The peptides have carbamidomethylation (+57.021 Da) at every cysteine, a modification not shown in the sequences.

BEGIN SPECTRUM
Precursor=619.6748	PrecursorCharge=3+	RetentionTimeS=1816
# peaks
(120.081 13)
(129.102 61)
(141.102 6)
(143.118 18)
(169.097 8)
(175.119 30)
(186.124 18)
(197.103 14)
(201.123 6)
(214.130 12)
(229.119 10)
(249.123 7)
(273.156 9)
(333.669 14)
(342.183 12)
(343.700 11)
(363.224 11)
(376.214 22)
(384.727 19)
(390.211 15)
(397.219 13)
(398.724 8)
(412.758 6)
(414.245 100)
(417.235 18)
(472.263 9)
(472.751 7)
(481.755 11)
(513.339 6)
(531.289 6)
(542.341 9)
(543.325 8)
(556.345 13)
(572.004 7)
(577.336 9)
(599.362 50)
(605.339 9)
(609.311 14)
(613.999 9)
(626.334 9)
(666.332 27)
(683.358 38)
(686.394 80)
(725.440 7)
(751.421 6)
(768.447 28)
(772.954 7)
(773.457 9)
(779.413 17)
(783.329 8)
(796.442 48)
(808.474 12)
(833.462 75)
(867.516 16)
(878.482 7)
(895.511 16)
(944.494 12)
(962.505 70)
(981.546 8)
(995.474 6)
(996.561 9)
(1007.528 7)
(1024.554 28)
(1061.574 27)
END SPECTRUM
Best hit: (carb)-GRPSGKGIVEFSGKPAAR - 0.70 or GRPSGK(carb)GIVEFSGKPAAR - 0.30
Protein match: Non-POU domain-containing octamer-binding protein (NONO, Q15233); Precursor neutral mass: 1856.003 Da
Peak identities, assuming the first:
* 120.081 = imm F
* 141.102 = internal PA-CO
* 169.097 = internal PA
* 175.119 = y1
* 186.124 = internal GK
* 201.123 = internal VE-CO
* 229.119 = internal VE
* 273.156 = internal SGK
* 333.669 = b7-NH3^2
* 342.183 = b7^2
* 343.700 = y7^2
* 390.211 = b8-NH3^2
* 397.219 = y4-NH3
* 398.724 = b8^2
* 414.245 = y4
* 417.235 = y8^2
* 472.751 = y9-H2O^2
* 481.755 = y9^2
* 531.289 = y10^2
* 542.341 = y5
* 599.362 = y6
* 609.311 = b6-NH3
* 613.999 = precursor-NH3^3
* 626.334 = b6
* 666.332 = b7-NH3
* 683.358 = b7
* 686.394 = y7
* 768.447 = a8
* 779.413 = b8-NH3
* 796.442 = b8
* 833.462 = y8
* 867.516 = a9
* 878.482 = b9-NH3
* 895.511 = b9
* 944.494 = y9-H2O
* 962.505 = y9
* 996.561 = a10
* 1007.528 = b10-NH3
* 1024.554 = b10
* 1061.574 = y10

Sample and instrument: Taxon: Homo sapiens. Sample details: clinical group: histologically normal; time: fetal; material: ovary; extract: basic reversed-phase peptide fractionation; method: basic reversed-phase fractionation, LTQ Orbitrap Elite; fraction: 05. The enzyme used for digestion was trypsin. Fragmentation was carried out by HCD.